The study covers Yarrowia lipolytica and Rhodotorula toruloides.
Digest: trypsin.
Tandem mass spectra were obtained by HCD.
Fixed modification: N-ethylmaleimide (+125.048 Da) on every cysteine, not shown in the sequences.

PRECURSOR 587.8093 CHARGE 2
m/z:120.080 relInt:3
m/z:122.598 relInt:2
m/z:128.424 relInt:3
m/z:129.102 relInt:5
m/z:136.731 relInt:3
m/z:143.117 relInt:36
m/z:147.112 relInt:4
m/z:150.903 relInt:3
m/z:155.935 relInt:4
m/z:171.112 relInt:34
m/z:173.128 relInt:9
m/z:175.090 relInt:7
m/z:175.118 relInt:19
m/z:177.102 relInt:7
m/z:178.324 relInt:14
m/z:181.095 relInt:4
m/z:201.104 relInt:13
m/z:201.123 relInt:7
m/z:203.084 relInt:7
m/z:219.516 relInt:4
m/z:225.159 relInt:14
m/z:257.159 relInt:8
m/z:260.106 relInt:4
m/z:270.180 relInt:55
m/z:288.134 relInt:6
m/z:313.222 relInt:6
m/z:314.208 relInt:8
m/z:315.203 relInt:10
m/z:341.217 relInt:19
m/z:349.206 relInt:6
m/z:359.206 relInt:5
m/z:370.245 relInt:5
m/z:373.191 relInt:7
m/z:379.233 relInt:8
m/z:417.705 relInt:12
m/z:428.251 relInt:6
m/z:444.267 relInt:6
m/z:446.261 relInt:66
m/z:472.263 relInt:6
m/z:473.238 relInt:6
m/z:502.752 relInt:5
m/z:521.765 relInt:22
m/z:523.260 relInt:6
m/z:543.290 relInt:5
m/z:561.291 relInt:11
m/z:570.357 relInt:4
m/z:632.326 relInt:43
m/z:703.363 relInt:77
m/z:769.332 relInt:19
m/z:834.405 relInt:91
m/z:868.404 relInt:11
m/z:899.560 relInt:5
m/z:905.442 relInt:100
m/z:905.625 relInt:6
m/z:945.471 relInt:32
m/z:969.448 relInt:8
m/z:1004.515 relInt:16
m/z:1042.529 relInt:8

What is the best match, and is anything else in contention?
1. GLVAMAADPTTK (confidence 99%)

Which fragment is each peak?
- y1-H2O, 129.102
- a2, 143.117
- y1, 147.112
- b2, 171.112
- internal-AM-CO, 175.090
- internal-AM, 203.084
- b3, 270.180
- a4, 313.222
- b4, 341.217
- y3, 349.206
- internal-VAMA, 373.191
- y8++, 417.705
- y4-H2O, 428.251
- a5, 444.267
- y4, 446.261
- b5, 472.263
- y10++, 502.752
- b6, 543.290
- y5, 561.291
- y6, 632.326
- y7, 703.363
- y8, 834.405
- y9, 905.442
- y10, 1004.515

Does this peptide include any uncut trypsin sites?
The peptide contains none.

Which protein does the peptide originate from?
Peptidyl-prolyl cis-trans isomerase, cyclophilin-type (Rt10032_c01g0277, A0A511K7E0, Rhodotorula toruloides), residues 91 to 102 (not unique: other genes encoding it, 2).